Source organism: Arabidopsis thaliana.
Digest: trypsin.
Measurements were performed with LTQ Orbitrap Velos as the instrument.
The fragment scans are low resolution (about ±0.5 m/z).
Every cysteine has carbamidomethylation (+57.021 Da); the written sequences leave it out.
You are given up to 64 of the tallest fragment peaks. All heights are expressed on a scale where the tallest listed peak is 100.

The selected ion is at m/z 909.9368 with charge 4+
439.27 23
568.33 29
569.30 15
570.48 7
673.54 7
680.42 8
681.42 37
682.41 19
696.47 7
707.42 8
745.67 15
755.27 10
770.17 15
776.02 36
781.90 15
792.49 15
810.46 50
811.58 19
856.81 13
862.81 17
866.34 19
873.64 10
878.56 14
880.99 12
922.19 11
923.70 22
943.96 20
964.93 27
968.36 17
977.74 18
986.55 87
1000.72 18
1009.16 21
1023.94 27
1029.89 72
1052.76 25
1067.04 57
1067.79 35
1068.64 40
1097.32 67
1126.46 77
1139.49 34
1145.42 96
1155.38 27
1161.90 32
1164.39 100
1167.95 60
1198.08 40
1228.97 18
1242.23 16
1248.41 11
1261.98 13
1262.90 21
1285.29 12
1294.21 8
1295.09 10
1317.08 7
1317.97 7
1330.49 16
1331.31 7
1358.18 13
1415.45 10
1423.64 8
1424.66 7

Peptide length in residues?
The peptide has 31 residues.

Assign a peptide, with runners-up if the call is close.
1. M[+15.9949]GGSSDIQVSHQFERPPFPQTLEELELEYTR (confidence 0.95)

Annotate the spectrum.
y3 at 439.27 | y4 at 568.33 | y5 at 681.42 | y6 at 810.46 | y19^2 at 1198.08 | y20^2 at 1261.98 | y21^2 at 1330.49 | y23^2 at 1423.64 | y25^3 at 1029.89 | y27^3 at 1097.32 | y30^3 at 1164.39 | b18^2 at 1009.16 | b21^3 at 781.90 | b22^2 at 1228.97 | b23^3 at 862.81 | b28^3 at 1067.04 | y6-H2O or b8 at 792.49 | y5 13C at 682.41 | y6 13C at 811.58

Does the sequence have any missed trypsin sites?
Count: 0.

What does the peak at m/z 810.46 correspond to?
m/z: 810.46 | Ion: y6 | Description: the last 6 residues (ELEYTR), charge 1+

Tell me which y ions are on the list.
y3, y4, y5, y6, y19, y20, y21, y23, y25, y27 and y30.

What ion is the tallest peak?
m/z 1164.39 is assigned as y30^3, that is, the last 30 residues (GGSSDIQVSHQFERPPFPQTLEELELEYTR), charge 3+.